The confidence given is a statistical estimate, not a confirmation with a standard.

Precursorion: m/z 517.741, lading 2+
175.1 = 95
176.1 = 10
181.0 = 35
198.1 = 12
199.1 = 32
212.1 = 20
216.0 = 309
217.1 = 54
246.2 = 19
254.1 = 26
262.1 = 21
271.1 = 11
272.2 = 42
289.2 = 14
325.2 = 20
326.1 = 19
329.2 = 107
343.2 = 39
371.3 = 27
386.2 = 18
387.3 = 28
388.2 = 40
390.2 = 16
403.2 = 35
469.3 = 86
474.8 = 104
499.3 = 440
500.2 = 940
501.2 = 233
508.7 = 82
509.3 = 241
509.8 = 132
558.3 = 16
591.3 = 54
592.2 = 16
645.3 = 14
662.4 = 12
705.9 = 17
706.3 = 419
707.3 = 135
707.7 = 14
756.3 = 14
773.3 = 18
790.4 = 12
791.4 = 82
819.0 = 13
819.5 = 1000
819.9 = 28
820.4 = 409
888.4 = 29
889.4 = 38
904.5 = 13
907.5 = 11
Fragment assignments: y2 +DK (262.1); y6 (591.3); y7 +D (706.3); y8 +I (819.5); b2 +SQ (216.0); b3 +I (329.2); b9 (888.4); b2-NH3 (199.1); parent-H2O++ (508.7); y6 iso1 (592.2); y7 iso1 (707.3)
Proposed peptide: SQIDNSGADK, very strong
Modifications: none
Chemical formula: C40H67N13O19
Monoisotopic mass: 1033.4676 Da
Cleavages seen: 5 of 9
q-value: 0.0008
Protein's organism: Saccharomyces cerevisiae
Precursor neutral mass: 1033.467 Da
Residues whose order the peaks leave open: S1-Q2, N5-A8

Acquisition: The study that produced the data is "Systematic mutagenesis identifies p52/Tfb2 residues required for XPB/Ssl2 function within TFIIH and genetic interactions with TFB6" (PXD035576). The sample material stems from Saccharomyces cerevisiae. Conditions of this sample: material: Rad3-protein A immunoprecipitate (TFIIH) from whole-cell extract; medium: CSM minus leucine; extract: IgG pull-down, TEV elution, trypsin digest. Protease used: trypsin. Which instrument? Orbitrap Eclipse. Fragment masses are of low resolution, good to about 0.5 m/z.